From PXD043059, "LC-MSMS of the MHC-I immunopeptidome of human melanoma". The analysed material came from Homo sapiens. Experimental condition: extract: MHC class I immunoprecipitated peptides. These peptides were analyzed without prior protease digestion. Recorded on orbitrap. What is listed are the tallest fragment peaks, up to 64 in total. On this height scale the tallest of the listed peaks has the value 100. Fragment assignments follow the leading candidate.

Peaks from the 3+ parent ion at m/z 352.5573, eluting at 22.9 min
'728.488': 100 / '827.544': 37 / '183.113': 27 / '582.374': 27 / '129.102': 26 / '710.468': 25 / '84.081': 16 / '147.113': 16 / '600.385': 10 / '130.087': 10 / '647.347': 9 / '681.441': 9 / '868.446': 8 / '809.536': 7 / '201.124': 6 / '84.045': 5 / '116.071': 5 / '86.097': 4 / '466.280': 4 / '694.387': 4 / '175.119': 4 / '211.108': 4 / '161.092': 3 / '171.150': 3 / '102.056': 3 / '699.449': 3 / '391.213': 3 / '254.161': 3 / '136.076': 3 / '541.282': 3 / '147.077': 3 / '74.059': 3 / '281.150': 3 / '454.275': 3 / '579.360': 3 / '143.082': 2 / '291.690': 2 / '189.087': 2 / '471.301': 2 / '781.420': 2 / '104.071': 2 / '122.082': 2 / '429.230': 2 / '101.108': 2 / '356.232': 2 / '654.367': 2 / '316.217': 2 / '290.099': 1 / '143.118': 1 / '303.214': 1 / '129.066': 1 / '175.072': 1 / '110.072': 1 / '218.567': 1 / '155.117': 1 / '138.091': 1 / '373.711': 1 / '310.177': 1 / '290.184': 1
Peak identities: y1 147.113 | y1++ 74.059 | y5++ 316.217 | y6 728.488 | y7 827.544 | y1-H2O 129.102 | y1-NH3 130.087 | y6-H2O 710.468 | y6-NH3++ 356.232 | y7-H2O 809.536 | b2-H2O 211.108 | b3-H2O 310.177 | a1 102.056 | a2 201.124 | int(PR) 254.161 | int(PRVT) 454.275 | int(PRVTK) 582.374 | immonium E-H2O 84.045 | immonium K-NH3 84.081 | immonium K 101.108
First choice: EVVPRVTKK
Chance of being right: 0.90
Theoretical neutral mass: 1054.6499 Da | Observed mass: 1054.650 Da